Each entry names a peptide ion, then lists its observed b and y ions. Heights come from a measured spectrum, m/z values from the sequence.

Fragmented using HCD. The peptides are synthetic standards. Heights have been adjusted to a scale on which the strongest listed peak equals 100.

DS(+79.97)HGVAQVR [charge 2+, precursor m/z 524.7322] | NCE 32
629.373(100.0) [y6]
473.283(35.0) [y4]
383.720(28.0) [y7²⁺]
175.119(22.0) [y1]
572.352(20.0) [y5]
274.187(5.0) [y2]
402.246(4.0) [y3]
766.432(2.0) [y7]

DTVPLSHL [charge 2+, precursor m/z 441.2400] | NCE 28
566.330(100.0) [y5]
283.668(34.0) [y5²⁺]
217.082(26.0) [b2]
356.193(20.0) [y3]
269.161(16.0) [y2]
665.398(10.0) [y6]
469.277(6.0) [y4]
333.203(5.0) [y6²⁺]
132.102(2.0) [y1]
316.150(1.0) [b3]

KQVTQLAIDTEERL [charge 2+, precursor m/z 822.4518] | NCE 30
946.484(100.0) [y8]
1288.674(67.0) [y11]
647.336(62.0) [y5]
1059.568(55.0) [y9]
356.229(49.0) [b3]
875.447(47.0) [y7]
762.363(46.0) [y6]
1387.743(39.0) [y12]
1187.627(32.0) [y10]
417.246(30.0) [y3]
698.420(26.0) [b6]
257.161(25.0) [b2]
585.336(18.0) [b5]
769.457(17.0) [b7]
288.203(13.0) [y2]
457.277(13.0) [b4]
882.541(13.0) [b8]
997.568(12.0) [b9]
756.904(11.0) [b13²⁺]
758.404(8.0) [y13²⁺]
546.288(6.0) [y4]
1515.801(4.0) [y13]
1227.658(3.0) [b11]
1356.701(1.0) [b12]

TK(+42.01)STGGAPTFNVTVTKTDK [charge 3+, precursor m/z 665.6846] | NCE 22
862.447(100.0) [y17²⁺]
272.160(26.0) [b2]
818.931(18.0) [y16²⁺]
768.407(13.0) [y15²⁺]
675.867(9.0) [y12²⁺]
359.193(7.0) [b3]
792.446(7.0) [y7]
739.896(4.0) [y14²⁺]
602.304(3.0) [b12²⁺]
645.320(3.0) [b7]
460.240(2.0) [b4]
691.398(2.0) [y6]
891.515(2.0) [y8]
1005.557(2.0) [y9]
1350.726(2.0) [y12]
552.770(1.0) [b11²⁺]
576.817(1.0) [y10²⁺]
592.330(1.0) [y5]
711.385(1.0) [y13²⁺]
843.421(1.0) [b9]
924.971(1.0) [b18²⁺]
1104.532(1.0) [b11]